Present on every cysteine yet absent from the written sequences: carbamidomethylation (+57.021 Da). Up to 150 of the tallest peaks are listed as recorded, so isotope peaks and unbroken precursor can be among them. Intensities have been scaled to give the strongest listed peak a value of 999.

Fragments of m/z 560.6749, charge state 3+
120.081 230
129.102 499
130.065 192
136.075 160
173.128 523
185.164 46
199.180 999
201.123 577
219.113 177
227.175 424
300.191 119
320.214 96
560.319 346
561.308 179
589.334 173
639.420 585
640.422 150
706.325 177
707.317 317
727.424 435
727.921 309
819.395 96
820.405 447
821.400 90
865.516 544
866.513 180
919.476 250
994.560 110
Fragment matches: y(6) = 639.420; y(6)(2+) = 320.214; y(8) +PE = 865.516; y(9) +E = 994.560; y(13)(2+) = 727.424; b(2) +LL = 227.175; y(1)-H2O = 129.102; y(3)-NH3 = 300.191; a(2) = 199.180; internal AF = 219.113; Imm-F = 120.081; y(6) M+1 = 640.422; y(13)(2+) M+1 = 727.921; y(8) M+1 = 866.513
Proposed sequence: LLAFLKEPEPPKGLK [good]
Mods: none; Precursor mass error: +0.4 ppm; Bond coverage: 4 of 14; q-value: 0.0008; Taxon: Pseudomonas putida

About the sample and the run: The sample comes from Pseudomonas putida KT2440. Sample conditions: strain: PaW85 (KT2440 isogenic); material: whole cells; genotype: wild type; medium: M9 glucose + casamino acids; time: mid-log phase. Proteins were cut into peptides with trypsin. Instrument for these spectra: LTQ Orbitrap XL.